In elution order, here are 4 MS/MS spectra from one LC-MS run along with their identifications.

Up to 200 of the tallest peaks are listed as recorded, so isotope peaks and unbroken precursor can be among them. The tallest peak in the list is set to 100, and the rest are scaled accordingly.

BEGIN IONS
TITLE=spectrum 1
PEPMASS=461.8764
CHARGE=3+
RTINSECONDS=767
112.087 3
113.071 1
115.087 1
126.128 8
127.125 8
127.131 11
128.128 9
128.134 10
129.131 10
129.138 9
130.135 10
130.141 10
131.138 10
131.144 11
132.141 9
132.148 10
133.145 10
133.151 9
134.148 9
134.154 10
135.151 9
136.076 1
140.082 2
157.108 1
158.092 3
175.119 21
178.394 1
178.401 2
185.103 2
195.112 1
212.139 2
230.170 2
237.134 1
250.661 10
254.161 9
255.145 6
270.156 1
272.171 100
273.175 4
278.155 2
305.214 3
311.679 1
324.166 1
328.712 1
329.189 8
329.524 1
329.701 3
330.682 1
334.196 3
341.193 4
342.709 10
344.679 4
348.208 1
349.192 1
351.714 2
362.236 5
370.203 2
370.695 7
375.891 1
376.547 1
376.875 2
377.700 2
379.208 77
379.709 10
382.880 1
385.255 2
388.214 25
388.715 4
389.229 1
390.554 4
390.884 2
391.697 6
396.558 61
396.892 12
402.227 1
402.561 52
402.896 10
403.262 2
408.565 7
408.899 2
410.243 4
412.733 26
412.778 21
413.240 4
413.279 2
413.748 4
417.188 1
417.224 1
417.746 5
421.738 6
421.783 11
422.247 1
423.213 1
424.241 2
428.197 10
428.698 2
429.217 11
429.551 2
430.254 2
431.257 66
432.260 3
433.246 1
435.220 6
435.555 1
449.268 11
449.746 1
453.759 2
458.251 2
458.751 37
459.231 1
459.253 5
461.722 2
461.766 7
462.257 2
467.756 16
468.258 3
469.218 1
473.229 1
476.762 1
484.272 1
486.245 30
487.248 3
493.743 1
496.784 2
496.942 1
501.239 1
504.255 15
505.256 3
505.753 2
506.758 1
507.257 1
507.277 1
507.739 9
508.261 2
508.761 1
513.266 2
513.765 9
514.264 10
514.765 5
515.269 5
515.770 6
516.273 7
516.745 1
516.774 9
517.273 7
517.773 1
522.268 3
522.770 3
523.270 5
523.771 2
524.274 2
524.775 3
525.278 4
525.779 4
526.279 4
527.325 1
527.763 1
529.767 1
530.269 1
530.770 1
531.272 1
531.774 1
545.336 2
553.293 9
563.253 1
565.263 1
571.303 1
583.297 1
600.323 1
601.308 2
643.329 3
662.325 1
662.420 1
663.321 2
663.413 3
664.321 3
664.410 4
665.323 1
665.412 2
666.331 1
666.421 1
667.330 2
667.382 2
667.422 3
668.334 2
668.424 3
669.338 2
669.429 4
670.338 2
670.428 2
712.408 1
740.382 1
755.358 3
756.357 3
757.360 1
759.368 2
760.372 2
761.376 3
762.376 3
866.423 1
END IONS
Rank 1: (+304.21)-GS(+79.97)PRYS(+79.97)PR
Probability: 0.99
Formula: C47[13C]7H89N15[15N]2O21P2 | Precursor error: +0.3 ppm
Ions assigned: 112.087 imm R-NH3; 126.128 tag reporter; 127.125 tag reporter; 127.131 tag reporter; 128.128 tag reporter; 128.134 tag reporter; 129.131 tag reporter; 129.138 tag reporter; 130.135 tag reporter; 130.141 tag reporter; 131.138 tag reporter; 131.144 tag reporter; 132.141 tag reporter; 132.148 tag reporter; 133.145 tag reporter; 133.151 tag reporter; 134.148 tag reporter; 134.154 tag reporter; 135.151 tag reporter; 136.076 imm Y; 157.108 y1-H2O; 158.092 y1-NH3; 175.119 y1; 254.161 y2-H2O; 255.145 y2-NH3; 272.171 y2; 273.175 y2 iso1; 305.214 tag ion; 330.682 y5-H3PO4++; 341.193 y3-H3PO4; 342.709 b4-H3PO4++; 362.236 b1; 379.208 y6-H3PO4++; 379.709 y6-H3PO4++ iso1; 391.697 b4++; 417.224 int PRY; 424.241 b5-H3PO4++; 428.197 y6++; 428.698 y6++ iso1; 429.217 parent-H3PO4+++; 429.551 parent-H3PO4+++ iso1; 431.257 b2-H3PO4; 432.260 b2-H3PO4 iso1; 473.229 b5++; 501.239 a2; 504.255 y4-H3PO4; 505.256 y4-H3PO4 iso1; 507.739 b6-H3PO4++

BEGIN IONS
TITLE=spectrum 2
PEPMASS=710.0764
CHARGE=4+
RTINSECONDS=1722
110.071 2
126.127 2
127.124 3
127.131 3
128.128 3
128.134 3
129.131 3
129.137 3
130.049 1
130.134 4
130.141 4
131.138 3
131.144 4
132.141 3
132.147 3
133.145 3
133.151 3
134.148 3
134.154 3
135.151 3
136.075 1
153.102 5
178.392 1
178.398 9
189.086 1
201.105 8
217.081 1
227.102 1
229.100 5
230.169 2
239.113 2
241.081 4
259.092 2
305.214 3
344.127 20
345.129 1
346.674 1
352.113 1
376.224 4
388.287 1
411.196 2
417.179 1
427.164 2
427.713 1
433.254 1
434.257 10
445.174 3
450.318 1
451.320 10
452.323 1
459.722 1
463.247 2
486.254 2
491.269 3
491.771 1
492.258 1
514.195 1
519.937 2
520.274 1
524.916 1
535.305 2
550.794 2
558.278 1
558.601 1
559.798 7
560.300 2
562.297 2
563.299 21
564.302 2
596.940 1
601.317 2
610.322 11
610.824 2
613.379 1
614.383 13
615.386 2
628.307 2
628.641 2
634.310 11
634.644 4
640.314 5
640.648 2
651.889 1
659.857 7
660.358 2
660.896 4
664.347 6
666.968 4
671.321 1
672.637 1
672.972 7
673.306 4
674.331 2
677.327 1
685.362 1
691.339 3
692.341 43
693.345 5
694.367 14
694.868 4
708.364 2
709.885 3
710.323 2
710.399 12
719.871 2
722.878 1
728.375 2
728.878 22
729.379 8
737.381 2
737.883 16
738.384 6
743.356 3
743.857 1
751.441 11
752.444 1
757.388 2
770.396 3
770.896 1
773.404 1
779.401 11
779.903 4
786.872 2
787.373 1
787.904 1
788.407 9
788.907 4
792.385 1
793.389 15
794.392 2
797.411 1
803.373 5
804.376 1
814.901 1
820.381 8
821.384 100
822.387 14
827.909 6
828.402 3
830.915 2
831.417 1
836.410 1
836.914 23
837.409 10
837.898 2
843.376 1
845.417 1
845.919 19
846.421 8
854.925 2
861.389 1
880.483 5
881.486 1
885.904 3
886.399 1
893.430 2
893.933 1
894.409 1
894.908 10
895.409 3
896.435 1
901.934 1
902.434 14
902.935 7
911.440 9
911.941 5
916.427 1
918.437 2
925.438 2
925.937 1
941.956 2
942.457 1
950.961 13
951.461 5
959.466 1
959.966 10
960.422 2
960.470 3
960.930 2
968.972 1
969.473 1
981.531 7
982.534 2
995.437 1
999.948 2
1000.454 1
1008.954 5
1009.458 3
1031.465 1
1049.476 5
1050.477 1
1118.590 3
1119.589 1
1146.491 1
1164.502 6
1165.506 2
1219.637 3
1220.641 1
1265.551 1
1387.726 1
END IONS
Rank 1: (+304.21)-EEEEPMDTSS(+79.97)VTHTEHYK(+304.21)
Probability: 0.95
Formula: C105[13C]14H184N25[15N]4O46PS | Precursor error: +0.2 ppm
Ions assigned: 110.071 imm H; 126.127 tag reporter; 127.124 tag reporter; 127.131 tag reporter; 128.128 tag reporter; 128.134 tag reporter; 129.131 tag reporter; 129.137 tag reporter; 130.134 tag reporter; 130.141 tag reporter; 131.138 tag reporter; 131.144 tag reporter; 132.141 tag reporter; 132.147 tag reporter; 133.145 tag reporter; 133.151 tag reporter; 134.148 tag reporter; 134.154 tag reporter; 135.151 tag reporter; 136.075 imm Y; 189.086 int TS; 201.105 int PM-CO; 217.081 int DT; 227.102 int EP; 229.100 int PM; 239.113 int TH; 241.081 int EE-H2O; 259.092 int EE; 305.214 tag ion; 344.127 int PMD; 345.129 int PMD iso1; 376.224 y3++; 434.257 b1; 445.174 int PMDT; 451.320 y1; 452.323 y1 iso1; 491.269 y5++; 491.771 y5++ iso1; 524.916 y10+++; 535.305 a2; 550.794 y6-H2O++; 558.601 y11+++; 559.798 y6++; 560.300 y6++ iso1; 563.299 b2; 564.302 b2 iso1; 596.940 y12+++; 601.317 y7-H2O++; 610.322 y7++; 610.824 y7++ iso1; 614.383 y2; 615.386 y2 iso1; 659.857 y8++; 660.358 y8++ iso1; 664.347 a3; 672.972 y14+++; 673.306 y14+++ iso1; 674.331 b3-H2O; 692.341 b3; 693.345 b3 iso1; 694.367 y9-H3PO4++; 694.868 y9-H3PO4++ iso1; 737.883 y10-H3PO4++; 738.384 y10-H3PO4++ iso1; 743.356 y9++; 743.857 y9++ iso1; 751.441 y3; 752.444 y3 iso1; 786.872 y10++; 787.373 y10++ iso1; 788.407 y11-H3PO4++; 788.907 y11-H3PO4++ iso1; 793.389 a4; 794.392 a4 iso1; 803.373 b4-H2O; 804.376 b4-H2O iso1; 821.384 b4; 822.387 b4 iso1; 845.919 y12-H3PO4++; 846.421 y12-H3PO4++ iso1; 880.483 y4; 881.486 y4 iso1; 885.904 y12-H2O++; 886.399 y12-H2O++ iso1; 894.908 y12++; 895.409 y12++ iso1; 911.440 y13-H3PO4++; 911.941 y13-H3PO4++ iso1; 918.437 b5; 959.966 y14-H3PO4++; 960.422 y13++; 960.470 y14-H3PO4++ iso1; 960.930 y13++ iso1; 981.531 y5; 982.534 y5 iso1; 999.948 y14-H2O++; 1000.454 y14-H2O++ iso1; 1008.954 y14++; 1009.458 y14++ iso1; 1031.465 b6-H2O; 1049.476 b6; 1050.477 b6 iso1; 1118.590 y6; 1119.589 y6 iso1; 1146.491 b7-H2O; 1164.502 b7; 1165.506 b7 iso1; 1219.637 y7; 1220.641 y7 iso1; 1265.551 b8; 1387.726 y9-H3PO4

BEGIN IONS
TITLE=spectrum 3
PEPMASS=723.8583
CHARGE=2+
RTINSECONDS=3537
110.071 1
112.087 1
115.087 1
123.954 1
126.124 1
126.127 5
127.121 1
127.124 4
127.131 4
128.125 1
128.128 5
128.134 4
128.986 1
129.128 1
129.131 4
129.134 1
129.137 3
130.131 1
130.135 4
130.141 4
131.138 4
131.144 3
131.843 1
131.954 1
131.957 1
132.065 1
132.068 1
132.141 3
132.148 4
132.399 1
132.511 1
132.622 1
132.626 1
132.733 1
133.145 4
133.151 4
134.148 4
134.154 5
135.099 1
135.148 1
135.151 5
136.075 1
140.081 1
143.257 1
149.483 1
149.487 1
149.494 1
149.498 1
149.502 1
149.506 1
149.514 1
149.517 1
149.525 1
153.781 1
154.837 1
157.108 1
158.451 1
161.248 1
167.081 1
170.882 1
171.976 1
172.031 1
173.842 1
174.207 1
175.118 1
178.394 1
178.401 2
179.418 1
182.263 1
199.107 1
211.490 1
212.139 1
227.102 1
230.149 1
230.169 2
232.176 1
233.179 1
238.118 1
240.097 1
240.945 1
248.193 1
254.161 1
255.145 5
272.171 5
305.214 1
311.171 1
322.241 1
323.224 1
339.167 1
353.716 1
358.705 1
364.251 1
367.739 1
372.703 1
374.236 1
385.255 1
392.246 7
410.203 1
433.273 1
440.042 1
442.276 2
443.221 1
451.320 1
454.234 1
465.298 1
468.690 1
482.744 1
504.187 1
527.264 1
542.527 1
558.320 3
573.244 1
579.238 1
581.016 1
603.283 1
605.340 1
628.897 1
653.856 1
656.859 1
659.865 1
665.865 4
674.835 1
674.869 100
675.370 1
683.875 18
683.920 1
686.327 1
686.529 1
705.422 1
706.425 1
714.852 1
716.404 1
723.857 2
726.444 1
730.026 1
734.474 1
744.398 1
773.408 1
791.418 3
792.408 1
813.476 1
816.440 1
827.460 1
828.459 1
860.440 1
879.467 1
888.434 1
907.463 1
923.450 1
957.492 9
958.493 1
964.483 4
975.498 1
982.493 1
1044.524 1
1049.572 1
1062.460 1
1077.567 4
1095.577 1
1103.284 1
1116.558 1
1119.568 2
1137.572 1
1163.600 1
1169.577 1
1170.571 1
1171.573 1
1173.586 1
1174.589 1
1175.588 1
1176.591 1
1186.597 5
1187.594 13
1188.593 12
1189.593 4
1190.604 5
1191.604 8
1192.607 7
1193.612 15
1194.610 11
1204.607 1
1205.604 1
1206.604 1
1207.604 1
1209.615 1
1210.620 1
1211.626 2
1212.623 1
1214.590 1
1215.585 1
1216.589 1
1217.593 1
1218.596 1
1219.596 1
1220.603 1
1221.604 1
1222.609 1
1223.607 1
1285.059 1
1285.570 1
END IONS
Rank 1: (+304.21)-SPS(+79.97)WYGIPR
Probability: 0.95
Formula: C58[13C]7H97N14[15N]2O19P | Precursor error: -0.6 ppm
Ions assigned: 112.087 imm R-NH3; 126.124 tag reporter; 126.127 tag reporter; 127.121 tag reporter; 127.124 tag reporter; 127.131 tag reporter; 128.125 tag reporter; 128.128 tag reporter; 128.134 tag reporter; 129.128 tag reporter; 129.131 tag reporter; 129.134 tag reporter; 129.137 tag reporter; 130.131 tag reporter; 130.135 tag reporter; 130.141 tag reporter; 131.138 tag reporter; 131.144 tag reporter; 132.141 tag reporter; 132.148 tag reporter; 133.145 tag reporter; 133.151 tag reporter; 134.148 tag reporter; 134.154 tag reporter; 135.148 tag reporter; 135.151 tag reporter; 136.075 imm Y; 157.108 y1-H2O; 175.118 y1; 254.161 y2-H2O; 255.145 y2-NH3; 272.171 y2; 305.214 tag ion; 364.251 a1; 385.255 y3; 392.246 b1; 442.276 y4; 558.320 b3-H3PO4; 605.340 y5; 674.869 parent-H3PO4++; 675.370 parent-H3PO4++ iso1; 714.852 parent-H2O++; 723.857 parent++; 744.398 b4-H3PO4; 791.418 y6; 860.440 y7-H3PO4; 907.463 b5-H3PO4; 957.492 y8-H3PO4; 958.493 y8-H3PO4 iso1; 964.483 b6-H3PO4; 1062.460 b6; 1077.567 b7-H3PO4

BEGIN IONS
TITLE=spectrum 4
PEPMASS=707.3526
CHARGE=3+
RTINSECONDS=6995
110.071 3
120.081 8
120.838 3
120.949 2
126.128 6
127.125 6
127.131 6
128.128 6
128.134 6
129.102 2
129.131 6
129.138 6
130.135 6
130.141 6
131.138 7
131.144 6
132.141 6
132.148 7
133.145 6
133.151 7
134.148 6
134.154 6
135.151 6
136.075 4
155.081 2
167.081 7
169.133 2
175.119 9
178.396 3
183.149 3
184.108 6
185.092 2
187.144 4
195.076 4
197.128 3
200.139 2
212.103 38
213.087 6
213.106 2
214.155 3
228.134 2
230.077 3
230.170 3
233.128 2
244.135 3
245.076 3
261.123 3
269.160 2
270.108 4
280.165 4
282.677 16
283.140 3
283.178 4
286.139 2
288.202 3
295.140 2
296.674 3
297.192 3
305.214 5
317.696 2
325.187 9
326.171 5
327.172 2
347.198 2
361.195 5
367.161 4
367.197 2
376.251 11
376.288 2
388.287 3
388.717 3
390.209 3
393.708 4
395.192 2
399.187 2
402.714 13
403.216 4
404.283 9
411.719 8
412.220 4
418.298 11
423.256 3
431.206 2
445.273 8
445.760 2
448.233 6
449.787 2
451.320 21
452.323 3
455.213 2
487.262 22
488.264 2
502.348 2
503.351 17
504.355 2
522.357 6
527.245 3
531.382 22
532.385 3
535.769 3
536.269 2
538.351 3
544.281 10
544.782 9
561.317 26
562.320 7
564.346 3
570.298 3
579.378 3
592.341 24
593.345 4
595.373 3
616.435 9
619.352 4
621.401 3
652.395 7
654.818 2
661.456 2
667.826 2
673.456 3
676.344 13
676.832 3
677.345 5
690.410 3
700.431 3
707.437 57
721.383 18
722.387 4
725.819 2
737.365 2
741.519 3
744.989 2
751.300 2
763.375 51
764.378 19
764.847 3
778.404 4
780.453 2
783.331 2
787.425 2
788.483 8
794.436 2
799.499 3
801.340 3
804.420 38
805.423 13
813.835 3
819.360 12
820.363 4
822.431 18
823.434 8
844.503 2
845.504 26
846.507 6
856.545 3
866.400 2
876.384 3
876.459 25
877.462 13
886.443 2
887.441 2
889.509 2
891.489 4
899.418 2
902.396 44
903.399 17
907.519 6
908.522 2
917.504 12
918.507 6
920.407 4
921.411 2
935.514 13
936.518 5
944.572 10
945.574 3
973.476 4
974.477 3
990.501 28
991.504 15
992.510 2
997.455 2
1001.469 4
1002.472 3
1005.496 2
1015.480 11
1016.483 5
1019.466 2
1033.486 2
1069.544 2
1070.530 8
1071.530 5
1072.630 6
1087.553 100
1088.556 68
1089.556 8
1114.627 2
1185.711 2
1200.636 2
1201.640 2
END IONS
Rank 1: (+304.21)-AS(+79.97)FETLPNISDLC(+57.02)LR
Probability: 0.99
Formula: C83[13C]7H148N21[15N]2O31PS | Precursor error: +0.7 ppm
Ions assigned: 120.081 imm F; 126.128 tag reporter; 127.125 tag reporter; 127.131 tag reporter; 128.128 tag reporter; 128.134 tag reporter; 129.131 tag reporter; 129.138 tag reporter; 130.135 tag reporter; 130.141 tag reporter; 131.138 tag reporter; 131.144 tag reporter; 132.141 tag reporter; 132.148 tag reporter; 133.145 tag reporter; 133.151 tag reporter; 134.148 tag reporter; 134.154 tag reporter; 135.151 tag reporter; 175.119 y1; 184.108 int PN-CO; 200.139 int NI-CO; 212.103 int PN; 213.106 int PN iso1; 228.134 int NI; 288.202 y2; 305.214 tag ion; 325.187 int LPN; 376.251 b1; 412.220 int PNIS; 431.206 y3-NH3; 445.273 b2-H3PO4; 448.233 y3; 527.245 int PNISD; 535.769 y9-NH3++; 536.269 y9-NH3++ iso1; 544.281 y9++; 544.782 y9++ iso1; 561.317 y4; 562.320 y4 iso1; 592.341 b3-H3PO4; 593.345 b3-H3PO4 iso1; 676.344 y5; 677.345 y5 iso1; 721.383 b4-H3PO4; 722.387 b4-H3PO4 iso1; 763.375 y6; 764.378 y6 iso1; 819.360 b4; 820.363 b4 iso1; 822.431 b5-H3PO4; 823.434 b5-H3PO4 iso1; 876.459 y7; 877.462 y7 iso1; 902.396 b5-H2O; 903.399 b5-H2O iso1; 920.407 b5; 921.411 b5 iso1; 935.514 b6-H3PO4; 936.518 b6-H3PO4 iso1; 973.476 y8-NH3; 974.477 y8-NH3 iso1; 990.501 y8; 991.504 y8 iso1; 992.510 y8 iso2; 1005.496 a6; 1015.480 b6-H2O; 1016.483 b6-H2O iso1; 1033.486 b6; 1069.544 y9-H2O; 1070.530 y9-NH3; 1071.530 y9-NH3 iso1; 1087.553 y9; 1088.556 y9 iso1; 1089.556 y9 iso2; 1200.636 y10; 1201.640 y10 iso1

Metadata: The sample is from Homo sapiens. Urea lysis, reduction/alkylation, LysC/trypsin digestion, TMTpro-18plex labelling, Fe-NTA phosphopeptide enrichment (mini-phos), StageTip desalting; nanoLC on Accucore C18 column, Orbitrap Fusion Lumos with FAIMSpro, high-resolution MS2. Sample conditions: extract: phosphopeptide enrichment (Fe-NTA). Digest: trypsin. Tandem mass spectra were obtained on Orbitrap Fusion Lumos by means of HCD fragmentation.